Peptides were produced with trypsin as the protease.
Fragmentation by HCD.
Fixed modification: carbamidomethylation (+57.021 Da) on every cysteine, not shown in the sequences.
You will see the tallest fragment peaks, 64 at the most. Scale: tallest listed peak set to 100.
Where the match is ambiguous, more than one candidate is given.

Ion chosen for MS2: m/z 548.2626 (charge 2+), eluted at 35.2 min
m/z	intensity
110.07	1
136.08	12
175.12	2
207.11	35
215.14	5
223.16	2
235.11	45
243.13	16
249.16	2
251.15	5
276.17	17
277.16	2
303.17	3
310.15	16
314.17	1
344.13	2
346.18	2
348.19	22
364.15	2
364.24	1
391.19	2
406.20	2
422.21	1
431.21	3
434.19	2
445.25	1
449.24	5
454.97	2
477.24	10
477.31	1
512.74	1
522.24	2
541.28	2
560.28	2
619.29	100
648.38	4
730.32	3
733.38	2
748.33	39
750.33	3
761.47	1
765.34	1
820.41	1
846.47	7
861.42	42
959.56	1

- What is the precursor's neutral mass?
  1094.511 Da, calculated as (m/z − 1.00728) × 2.

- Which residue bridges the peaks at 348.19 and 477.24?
  Observed difference: 129.05. Matching residue: glutamine (Q) with deamidation. Residue mass: 129.04.

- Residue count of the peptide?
  9 residues.

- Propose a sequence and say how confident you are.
  AYLQ[Deamidated]PMDTR
Conf.: 99%

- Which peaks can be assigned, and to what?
  175.12 -> y(1)+; 276.17 -> y(2)+; 391.19 -> y(3)+; 522.24 -> y(4)+; 619.29 -> y(5)+; 310.15 -> y(5)++; 748.33 -> y(6)+; 861.42 -> y(7)+; 431.21 -> y(7)++; 512.74 -> y(8)++; 235.11 -> b(2)+; 348.19 -> b(3)+; 477.24 -> b(4)+; 730.32 -> y(6)-H2O+; 422.21 -> y(7)-H2O++; 207.11 -> a(2)+; 449.24 -> a(4)+; 215.14 -> LQ[Deamidated]-CO internal; 243.13 -> LQ[Deamidated] internal; 249.16 -> YL-CO internal; 277.16 -> YL internal; 344.13 -> PMD internal; 406.20 -> YLQ[Deamidated] internal; 136.08 -> immonium Y
Looks chimeric with: VGHAVLAINGM[Oxidation]DVNGR/3 at m/z 546.95, with 346.18 -> y(3)+; 445.25 -> y(4)+; 560.28 -> y(5)+; 648.38 -> b(7)+; 761.47 -> b(8)+